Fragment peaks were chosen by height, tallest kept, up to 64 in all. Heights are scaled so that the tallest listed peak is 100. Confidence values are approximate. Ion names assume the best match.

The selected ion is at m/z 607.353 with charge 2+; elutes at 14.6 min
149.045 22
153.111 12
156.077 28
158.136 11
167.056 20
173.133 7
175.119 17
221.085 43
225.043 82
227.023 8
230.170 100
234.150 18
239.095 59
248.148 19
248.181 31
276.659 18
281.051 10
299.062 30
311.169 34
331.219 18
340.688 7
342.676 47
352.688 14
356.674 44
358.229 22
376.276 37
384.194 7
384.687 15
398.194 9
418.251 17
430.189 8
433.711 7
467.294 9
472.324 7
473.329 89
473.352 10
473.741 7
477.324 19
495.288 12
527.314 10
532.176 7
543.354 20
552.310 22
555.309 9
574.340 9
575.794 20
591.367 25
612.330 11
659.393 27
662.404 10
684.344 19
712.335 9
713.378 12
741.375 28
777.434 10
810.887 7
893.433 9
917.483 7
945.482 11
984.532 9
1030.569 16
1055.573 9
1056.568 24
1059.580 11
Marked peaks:
mz,ion
376.276,y1 +K[+229.1629]
473.329,y2 +P
659.393,y4 +GE
331.219,b1 +[+229.1629]-T
418.251,b2 +S
555.309,b3 +H
612.330,b4 +G
741.375,b5 +E
527.314,a3
713.378,a5
230.170,cleaved tag
Candidate sequences:
- [+229.1629]-TSHGEPK[+229.1629] (98%)
PTMs: a TMT 6/10/11-plex tag on the N-terminus and a TMT 6/10/11-plex tag on K7; Formula: C47[13C]8H90N12[15N]2O16; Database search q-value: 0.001; Protein match: LIM and calponin homology domains-containing protein 1 (Limch1, Q3UH68); Protein positions: 255-261; Protein's organism: Mus musculus; Observed mass: 1212.691 Da; Residues whose order the peaks leave open: none
Another precursor seems to contribute: [+229.1629]-QHGC[+57.0215]M[+15.9949]ANDANTK[+229.1629] [z=3] - y2 477.324, b2 495.288, b3 552.310, y3 591.367, y4 662.404, y5 777.434

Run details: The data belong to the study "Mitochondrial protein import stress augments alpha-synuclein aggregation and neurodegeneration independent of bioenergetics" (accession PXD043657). Biological source: Mus musculus. The enzyme used for digestion was trypsin. Recorded on Orbitrap Fusion Lumos.